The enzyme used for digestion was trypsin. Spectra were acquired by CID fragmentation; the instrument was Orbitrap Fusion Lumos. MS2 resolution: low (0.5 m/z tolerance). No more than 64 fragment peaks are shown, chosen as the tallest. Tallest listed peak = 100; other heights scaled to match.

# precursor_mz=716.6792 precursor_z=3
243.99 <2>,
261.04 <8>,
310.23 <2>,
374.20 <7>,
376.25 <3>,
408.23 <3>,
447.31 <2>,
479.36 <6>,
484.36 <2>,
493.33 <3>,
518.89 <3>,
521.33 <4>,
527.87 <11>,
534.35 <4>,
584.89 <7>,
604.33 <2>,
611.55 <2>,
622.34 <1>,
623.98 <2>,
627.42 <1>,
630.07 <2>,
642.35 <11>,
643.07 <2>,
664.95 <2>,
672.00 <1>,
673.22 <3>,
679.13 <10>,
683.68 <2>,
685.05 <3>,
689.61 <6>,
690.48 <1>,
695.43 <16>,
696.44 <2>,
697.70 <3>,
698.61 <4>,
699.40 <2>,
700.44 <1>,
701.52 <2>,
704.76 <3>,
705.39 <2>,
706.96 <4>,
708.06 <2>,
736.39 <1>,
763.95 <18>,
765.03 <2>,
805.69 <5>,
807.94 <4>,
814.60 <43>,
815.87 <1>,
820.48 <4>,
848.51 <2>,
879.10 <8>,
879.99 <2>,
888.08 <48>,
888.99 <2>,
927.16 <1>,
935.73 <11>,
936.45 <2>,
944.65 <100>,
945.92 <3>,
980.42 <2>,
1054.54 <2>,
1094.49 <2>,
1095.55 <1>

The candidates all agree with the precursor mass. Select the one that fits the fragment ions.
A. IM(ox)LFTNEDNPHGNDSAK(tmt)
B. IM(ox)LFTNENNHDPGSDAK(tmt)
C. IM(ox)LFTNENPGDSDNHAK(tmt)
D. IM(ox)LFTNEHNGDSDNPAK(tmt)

Best fit: A

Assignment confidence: 0.99
Fragment assignments: 376.25 [y_1], 534.35 [y_3], 820.48 [y_6], 479.36 [y_7 2+], 1054.54 [y_8], 527.87 [y_8 2+], 584.89 [y_9 2+], 642.35 [y_10 2+], 706.96 [y_11 2+], 763.95 [y_12 2+], 814.60 [y_13 2+], 888.08 [y_14 2+], 944.65 [y_15 2+], 679.13 [y_16 3+], 261.04 [b_2], 374.20 [b_3], 521.33 [b_4], 980.42 [b_8], 1094.49 [b_9], 664.95 [b_11 2+], 807.94 [b_14 2+], 935.73 [y_15-H2O 2+], 493.33 [a_4], 1095.55 [b_9 iso1]